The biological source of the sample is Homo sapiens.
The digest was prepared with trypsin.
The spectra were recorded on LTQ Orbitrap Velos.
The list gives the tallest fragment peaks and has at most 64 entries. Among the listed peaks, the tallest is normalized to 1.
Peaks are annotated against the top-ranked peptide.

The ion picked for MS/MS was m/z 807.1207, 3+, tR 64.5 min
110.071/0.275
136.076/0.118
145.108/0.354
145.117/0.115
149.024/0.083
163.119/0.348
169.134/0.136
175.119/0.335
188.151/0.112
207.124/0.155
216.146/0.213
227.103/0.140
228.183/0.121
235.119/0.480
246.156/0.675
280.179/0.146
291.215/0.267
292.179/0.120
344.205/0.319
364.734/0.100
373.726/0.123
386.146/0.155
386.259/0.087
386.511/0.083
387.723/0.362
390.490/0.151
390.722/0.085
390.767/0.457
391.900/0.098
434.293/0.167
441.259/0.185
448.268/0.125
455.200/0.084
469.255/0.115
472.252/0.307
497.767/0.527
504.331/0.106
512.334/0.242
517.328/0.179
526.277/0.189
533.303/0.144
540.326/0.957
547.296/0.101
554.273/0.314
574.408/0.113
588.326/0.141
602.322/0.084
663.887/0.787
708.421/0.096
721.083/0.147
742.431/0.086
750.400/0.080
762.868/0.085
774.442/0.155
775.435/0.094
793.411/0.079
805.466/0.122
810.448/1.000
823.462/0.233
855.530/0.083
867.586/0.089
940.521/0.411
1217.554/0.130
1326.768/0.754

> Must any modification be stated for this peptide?
Yes: an iTRAQ 4-plex tag on the N-terminus and an iTRAQ 4-plex tag on K12.

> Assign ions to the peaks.
- y1, 175.12
- y2, 246.16
- y4, 472.25
- y7, 810.45
- y10, 1326.77
- y10^2, 663.89
- y13^2, 823.46
- y15^2, 940.52
- b1, 216.15
- b2, 344.21
- b3, 441.26
- b4, 540.33
- b6, 774.44
- b6^2, 387.72
- b7^2, 469.26
- b8^2, 497.77
- b9^2, 547.30
- b12^2, 805.47
- a1, 188.15
- a4, 512.33
- PH-CO internal, 207.12
- PE internal, 227.10
- PH internal, 235.12
- PFK[+144.1021] internal, 517.33
- PHYGV internal, 554.27
- imm(H), 110.07
- imm(Y), 136.08

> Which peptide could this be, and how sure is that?
* [+144.1021]-AQPVPHYGVPFK[+144.1021]PQIPEAR, probability 99%

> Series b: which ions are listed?
b1, b2, b3, b4, b6, b7, b8, b9 and b12.

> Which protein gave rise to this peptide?
Targeting protein for Xklp2 (TPX2, Q9ULW0), residues 513 to 531.

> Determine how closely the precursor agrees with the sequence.
Theoretical m/z 807.1211; mass error -0.5 ppm.